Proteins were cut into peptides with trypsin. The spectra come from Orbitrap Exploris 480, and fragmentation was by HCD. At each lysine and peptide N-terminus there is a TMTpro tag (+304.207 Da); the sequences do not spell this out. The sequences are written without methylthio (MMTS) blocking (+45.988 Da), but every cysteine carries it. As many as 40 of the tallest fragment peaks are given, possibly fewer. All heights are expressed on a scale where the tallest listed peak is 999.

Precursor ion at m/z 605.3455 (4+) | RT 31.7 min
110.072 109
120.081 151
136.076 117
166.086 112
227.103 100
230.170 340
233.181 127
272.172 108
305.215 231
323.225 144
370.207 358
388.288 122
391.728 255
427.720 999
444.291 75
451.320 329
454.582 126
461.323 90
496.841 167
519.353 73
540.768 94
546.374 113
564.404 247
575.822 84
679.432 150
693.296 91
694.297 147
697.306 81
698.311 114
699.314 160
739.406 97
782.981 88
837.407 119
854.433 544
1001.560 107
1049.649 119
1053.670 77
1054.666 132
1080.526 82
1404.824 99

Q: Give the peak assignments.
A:
| m/z | ion |
|---|---|
| 451.320 | y1 |
| 564.404 | y2 |
| 679.432 | y3 |
| 782.981 | y8++ |
| 739.406 | b3 |
| 370.207 | b3++ |
| 854.433 | b4 |
| 427.720 | b4++ |
| 1080.526 | b6 |
| 540.768 | b6++ |
| 837.407 | b4-NH3 |
| 227.103 | int(PE) |
| 1001.560 | int(PEVQKD) |
| 136.076 | Imm-Y |
| 305.215 | tag ion |

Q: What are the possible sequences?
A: RYDDPEVQKDIK
Confidence in the match: firm

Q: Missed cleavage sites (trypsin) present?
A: Number missed: 2, directly after R1 and K9.

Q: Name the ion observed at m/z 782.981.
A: m/z 782.981: y8++, the last 8 residues (PEVQKDIK), charge 2+.

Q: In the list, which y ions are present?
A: y1, y2, y3 and y8.